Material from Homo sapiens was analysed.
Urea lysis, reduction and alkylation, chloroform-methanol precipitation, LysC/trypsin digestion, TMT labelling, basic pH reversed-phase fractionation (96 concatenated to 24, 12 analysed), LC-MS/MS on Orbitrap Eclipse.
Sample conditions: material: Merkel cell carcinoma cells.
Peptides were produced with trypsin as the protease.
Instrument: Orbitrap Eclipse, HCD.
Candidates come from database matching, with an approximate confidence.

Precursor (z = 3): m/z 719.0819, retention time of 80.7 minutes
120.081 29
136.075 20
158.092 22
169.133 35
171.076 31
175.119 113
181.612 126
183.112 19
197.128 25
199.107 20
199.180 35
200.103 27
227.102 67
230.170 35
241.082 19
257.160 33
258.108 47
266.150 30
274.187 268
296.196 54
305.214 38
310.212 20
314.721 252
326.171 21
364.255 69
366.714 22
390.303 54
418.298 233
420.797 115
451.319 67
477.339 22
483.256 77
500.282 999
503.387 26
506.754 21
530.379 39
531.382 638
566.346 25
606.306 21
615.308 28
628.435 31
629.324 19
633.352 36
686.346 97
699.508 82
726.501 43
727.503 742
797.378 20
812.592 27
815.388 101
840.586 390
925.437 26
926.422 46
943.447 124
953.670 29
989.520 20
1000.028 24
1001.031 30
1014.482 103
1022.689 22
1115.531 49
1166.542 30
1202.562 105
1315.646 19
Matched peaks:
| m/z | ion |
|---|---|
| 175.119 | y1 |
| 274.187 | y2 |
| 500.282 | y4 |
| 615.308 | y5 |
| 686.346 | y6 |
| 815.388 | y7 |
| 943.447 | y8 |
| 1014.482 | y9 |
| 1115.531 | y10 |
| 1202.562 | y11 |
| 1315.646 | y12 |
| 418.298 | b1 |
| 531.382 | b2 |
| 628.435 | b3 |
| 727.503 | b4 |
| 840.586 | b5 |
| 953.670 | b6 |
| 158.092 | y1-NH3 |
| 257.160 | y2-NH3 |
| 483.256 | y4-NH3 |
| 797.378 | y7-H2O |
| 925.437 | y8-H2O |
| 926.422 | y8-NH3 |
| 1022.689 | b7-H2O |
| 390.303 | a1 |
| 503.387 | a2 |
| 699.508 | a4 |
| 812.592 | a5 |
| 169.133 | int(PV-CO) |
| 197.128 | int(PV) |
| 199.107 | int(PE-CO) |
| 200.103 | int(AQ) |
| 227.102 | int(PE) |
| 258.108 | int(QE) |
| 310.212 | int(LPV) |
| 326.171 | int(PEV) |
| 305.214 | tag ion |
Peptide matches:
1. [TMTpro]-LLPVLLSTAQEADPEVR (prob. 99%)
PTMs: a TMTpro tag on the N-terminus | Elemental formula: C90[13C]7H164N22[15N]2O30 | Mass error: +0.8 ppm | Intensity explained: 79% | Bonds covered: 15 of 16 | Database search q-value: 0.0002 | From protein: Importin-4 (IPO4, Q8TEX9) | Organism: Homo sapiens | Neutral mass: 2154.224 Da